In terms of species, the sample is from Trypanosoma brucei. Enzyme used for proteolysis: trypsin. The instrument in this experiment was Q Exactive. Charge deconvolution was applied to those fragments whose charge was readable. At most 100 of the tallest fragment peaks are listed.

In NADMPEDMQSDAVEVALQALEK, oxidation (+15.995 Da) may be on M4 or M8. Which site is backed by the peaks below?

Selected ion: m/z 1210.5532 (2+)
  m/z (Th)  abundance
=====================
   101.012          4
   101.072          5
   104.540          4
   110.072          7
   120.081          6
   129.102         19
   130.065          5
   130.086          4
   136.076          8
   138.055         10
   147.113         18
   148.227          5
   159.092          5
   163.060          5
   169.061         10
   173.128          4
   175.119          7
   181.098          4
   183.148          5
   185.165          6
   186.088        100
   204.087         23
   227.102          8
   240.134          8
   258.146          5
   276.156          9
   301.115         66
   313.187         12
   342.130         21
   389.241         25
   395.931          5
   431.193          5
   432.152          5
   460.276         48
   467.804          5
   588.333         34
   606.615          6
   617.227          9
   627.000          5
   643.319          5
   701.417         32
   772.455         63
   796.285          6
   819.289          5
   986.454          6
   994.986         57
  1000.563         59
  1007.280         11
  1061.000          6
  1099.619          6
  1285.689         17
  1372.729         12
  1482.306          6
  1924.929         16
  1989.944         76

Take b4 at 432.152 and y18^2+ at 994.986: this evidence fits M8 and not M4. Position of the modification: M8. Written out: NADMPEDM[Oxidation]QSDAVEVALQALEK.

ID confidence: 99%
Matched peaks: imm. Q 101.07 | y1-H2O 129.10 | y1-NH3 130.09 | y1 147.11 | b2-NH3 169.06 | b2 186.09 | internal PE 227.10 | y2-H2O 258.15 | y2 276.16 | b3 301.12 | internal ALQ 313.19 | internal PED 342.13 | y3 389.24 | b4 432.15 | y4 460.28 | y5 588.33 | internal PEDM[Oxidation]Q 617.23 | y6 701.42 | y7 772.46 | y18-NH3^2+ 986.45 | y18^2+ 994.99 | y9 1000.56 | y10 1099.62 | y12 1285.69 | y13 1372.73